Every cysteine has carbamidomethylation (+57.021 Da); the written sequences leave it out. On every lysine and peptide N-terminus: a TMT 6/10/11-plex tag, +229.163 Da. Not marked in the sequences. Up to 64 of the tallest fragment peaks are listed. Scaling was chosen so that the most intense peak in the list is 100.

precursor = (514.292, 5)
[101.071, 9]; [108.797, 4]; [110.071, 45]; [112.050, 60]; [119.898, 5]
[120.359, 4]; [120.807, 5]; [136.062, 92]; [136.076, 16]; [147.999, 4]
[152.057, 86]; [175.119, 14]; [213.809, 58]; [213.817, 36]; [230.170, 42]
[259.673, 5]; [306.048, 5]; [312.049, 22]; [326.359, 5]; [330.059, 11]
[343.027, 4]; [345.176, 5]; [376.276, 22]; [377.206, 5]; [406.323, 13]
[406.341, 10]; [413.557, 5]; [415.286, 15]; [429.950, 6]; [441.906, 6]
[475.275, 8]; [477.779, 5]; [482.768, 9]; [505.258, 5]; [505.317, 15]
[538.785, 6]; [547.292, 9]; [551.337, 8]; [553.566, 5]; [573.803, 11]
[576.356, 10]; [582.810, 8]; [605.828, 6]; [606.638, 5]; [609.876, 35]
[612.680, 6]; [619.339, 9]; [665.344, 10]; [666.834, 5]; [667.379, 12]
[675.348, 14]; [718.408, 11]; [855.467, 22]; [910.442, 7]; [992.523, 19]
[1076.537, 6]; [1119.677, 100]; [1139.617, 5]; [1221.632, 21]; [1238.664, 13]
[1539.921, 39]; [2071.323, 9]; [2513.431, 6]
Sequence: FGQGVHHTAGQVGKEAEK 99%
PTMs: only the fixed ones
Elemental formula: C105[13C]12H186N29[15N]3O32
Cleavages seen: 12 of 17
Protein match: Suprabasin (SBSN, Q6UWP8)
Protein positions: 278-295
Taxon: Homo sapiens
Measured neutral mass: 2566.424 Da
Residues the ladder does not order: F1-G4, G13-E15
Identified fragments: y1 376.276, y2 505.317, y3 576.356, y6 1119.677, y7++ 609.876, b4 619.339, b5 718.408, b6 855.467, b7 992.523, b8++ 547.292, b9++ 582.810, b10 1221.632, b11++ 675.348, y6-H2O++ 551.337, b8-NH3 1076.537, b9-H2O++ 573.803, b11-NH3++ 666.834, immonium Q 101.071, immonium H 110.071, cleaved tag 230.170

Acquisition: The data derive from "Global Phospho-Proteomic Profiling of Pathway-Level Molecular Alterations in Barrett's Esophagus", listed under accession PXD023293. The sample material stems from Homo sapiens. Recorded for this sample: material: esophageal biopsy; multiplexed: Barrett's esophagus, paired adjacent normal and non-Barrett's control biopsies. Enzyme used for proteolysis: trypsin. MS used: Q Exactive HF-X. Fragment m/z values are singly charged equivalents where a charge could be assigned, and as recorded otherwise.